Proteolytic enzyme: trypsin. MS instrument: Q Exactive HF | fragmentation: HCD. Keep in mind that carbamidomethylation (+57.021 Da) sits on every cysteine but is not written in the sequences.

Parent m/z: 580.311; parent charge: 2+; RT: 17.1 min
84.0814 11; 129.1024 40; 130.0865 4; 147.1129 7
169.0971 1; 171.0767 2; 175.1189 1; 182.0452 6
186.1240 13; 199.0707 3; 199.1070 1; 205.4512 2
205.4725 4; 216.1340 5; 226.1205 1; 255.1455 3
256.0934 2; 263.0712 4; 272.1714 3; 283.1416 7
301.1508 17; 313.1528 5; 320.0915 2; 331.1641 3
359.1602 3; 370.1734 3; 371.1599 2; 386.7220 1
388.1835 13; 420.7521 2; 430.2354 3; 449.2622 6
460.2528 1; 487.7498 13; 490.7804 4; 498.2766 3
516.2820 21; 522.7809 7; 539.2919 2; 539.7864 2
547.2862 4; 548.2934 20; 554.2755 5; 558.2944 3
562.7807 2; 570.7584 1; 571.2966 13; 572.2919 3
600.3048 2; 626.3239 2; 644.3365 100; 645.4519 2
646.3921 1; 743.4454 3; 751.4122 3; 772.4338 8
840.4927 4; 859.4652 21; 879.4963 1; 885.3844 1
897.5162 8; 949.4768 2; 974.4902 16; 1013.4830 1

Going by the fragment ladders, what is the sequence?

The precursor has m/z 580.311 and charge 2+, which gives a neutral mass of 1158.607 Da.

y series read C-terminus first; origin at water plus a proton (19.018):
y1 175.1189: +156.1011 = R
y2 272.1714: +97.0525 = P
y4 460.2528: +188.0814 = a gap, perhaps G + M, or S + T
y5 547.2862: +87.0334 = S
y6 644.3365: +97.0503 = P
y7 772.4338: +128.0973 = K
y8 859.4652: +87.0314 = S
y9 974.4902: +115.0250 = D
Going from the last y ion to the whole peptide (MH+): 185.12 = a gap, perhaps G + K

b series, reading in from the N-terminus, initial value a proton (1.007):
b2 186.1240: +185.1167 = a gap, perhaps G + K
b3 301.1508: +115.0268 = D
b4 388.1835: +87.0327 = S
b5 516.2820: +128.0985 = K

Partial sequence: [185.1167]DSKPS[188.0814]PR.

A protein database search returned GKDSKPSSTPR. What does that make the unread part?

185.1167 = GK (calculated 185.116)
188.0814 = ST (calculated 188.080)
Calculated mass 1158.599 Da; observed 1158.607 Da.

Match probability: 99%
Fragment matches:
* 84.0814 = K-NH3 immonium
* 169.0971 = b2-NH3
* 175.1189 = y1
* 186.1240 = b2
* 199.1070 = internal TP
* 216.1340 = internal SK
* 255.1455 = y2-NH3
* 272.1714 = y2
* 283.1416 = b3-H2O
* 301.1508 = b3
* 313.1528 = internal KDS-H2O
* 331.1641 = internal KDS
* 370.1734 = b4-H2O
* 371.1599 = b4-NH3
* 386.7220 = y7++
* 388.1835 = b4
* 430.2354 = y8++
* 460.2528 = y4
* 487.7498 = y9++
* 516.2820 = b5
* 547.2862 = y5
* 571.2966 = prec-H2O++
* 626.3239 = y6-H2O
* 644.3365 = y6
* 772.4338 = y7
* 859.4652 = y8
* 974.4902 = y9